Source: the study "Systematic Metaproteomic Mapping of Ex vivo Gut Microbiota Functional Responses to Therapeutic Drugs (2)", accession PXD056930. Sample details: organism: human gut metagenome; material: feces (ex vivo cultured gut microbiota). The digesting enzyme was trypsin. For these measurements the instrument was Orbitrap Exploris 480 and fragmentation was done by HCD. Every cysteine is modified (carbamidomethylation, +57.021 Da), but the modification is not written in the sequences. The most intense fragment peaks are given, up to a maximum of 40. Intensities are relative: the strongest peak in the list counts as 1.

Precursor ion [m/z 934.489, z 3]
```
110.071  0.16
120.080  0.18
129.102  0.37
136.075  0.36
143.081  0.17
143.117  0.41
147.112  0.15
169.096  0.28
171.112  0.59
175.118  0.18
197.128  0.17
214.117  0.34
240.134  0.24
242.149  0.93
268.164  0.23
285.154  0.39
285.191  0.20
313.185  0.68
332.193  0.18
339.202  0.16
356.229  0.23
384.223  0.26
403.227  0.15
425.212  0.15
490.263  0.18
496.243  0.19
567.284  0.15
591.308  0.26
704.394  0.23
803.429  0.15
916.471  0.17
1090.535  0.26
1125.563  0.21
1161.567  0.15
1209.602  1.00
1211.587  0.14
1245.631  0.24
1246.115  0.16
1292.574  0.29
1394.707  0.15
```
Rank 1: AVAAAPAAGGAAAAEEKTEFDVVLTSAGAGK (very likely)
Modified residues: none
Residues whose order the peaks leave open: A1-V2, P6-A7, A8-K17, T18-V23, G28-G30
Fragment assignments:
imm(F)	120.080
y1-H2O	129.102
int AA	143.081
a2	143.117
y1	147.112
int AP	169.096
b2	171.112
int AAA	214.117
int AAP	240.134
b3	242.149
int AAAA	285.154
a4	285.191
b4	313.185
y4	332.193
a5	356.229
b5	384.223
y5	403.227
int PAAGGA	425.212
y6	490.263
y7	591.308
y8	704.394
y24^2	1125.563
y26^2	1209.602
y14	1394.707